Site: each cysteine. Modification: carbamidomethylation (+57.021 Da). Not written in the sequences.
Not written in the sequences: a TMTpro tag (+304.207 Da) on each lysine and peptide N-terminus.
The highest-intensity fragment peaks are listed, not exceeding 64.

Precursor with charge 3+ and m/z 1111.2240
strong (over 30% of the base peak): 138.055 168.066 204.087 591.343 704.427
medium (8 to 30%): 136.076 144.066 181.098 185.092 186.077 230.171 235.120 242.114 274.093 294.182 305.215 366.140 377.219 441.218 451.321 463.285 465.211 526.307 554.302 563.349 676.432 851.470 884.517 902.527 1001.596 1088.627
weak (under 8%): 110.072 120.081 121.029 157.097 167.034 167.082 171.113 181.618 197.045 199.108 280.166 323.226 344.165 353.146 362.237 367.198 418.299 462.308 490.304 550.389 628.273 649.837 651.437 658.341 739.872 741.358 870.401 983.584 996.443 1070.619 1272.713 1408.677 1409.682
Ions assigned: {"110.07": "imm H", "136.08": "imm Y", "185.09": "y2-H3PO4", "242.11": "y3-H3PO4", "294.18": "int(PPV)", "305.22": "tag ion", "344.17": "int(PVM(+15.99))", "362.24": "b1", "441.22": "int(PPVM(+15.99))", "463.29": "b2", "465.21": "int(PHTE)", "554.30": "int(PPVM(+15.99)I)", "563.35": "a3", "591.34": "b3", "628.27": "int(PHTEY)", "676.43": "a4", "704.43": "b4", "741.36": "int(PHTEYI)", "884.52": "b6-H2O", "902.53": "b6", "983.58": "b7-H2O", "1001.60": "b7", "1070.62": "b8-H2O", "1088.63": "b8", "1272.71": "b10", "1408.68": "y13-H3PO4", "1409.68": "y13-H3PO4 iso1"}
Best match: GTQLPTVSPSPPVM(+15.99)IPTVPHTEYIEGS(+79.97)P
P(correct): 80%
Competing matches: -
Neutral mass: 3330.650 Da

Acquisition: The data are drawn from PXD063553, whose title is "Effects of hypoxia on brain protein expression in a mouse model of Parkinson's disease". organism=Mus musculus. Conditions of this sample: strain: C57BL/6J; material: substantia nigra; extract: phosphopeptide enrichment (Fe-NTA); method: TMTpro multiplex, Orbitrap LC-MS/MS; mixed conditions: alpha-synuclein monomer or preformed fibril injection, normoxia (21% oxygen) or hypoxia (11% oxygen). Proteolysis was carried out with trypsin. The fragments were produced by HCD.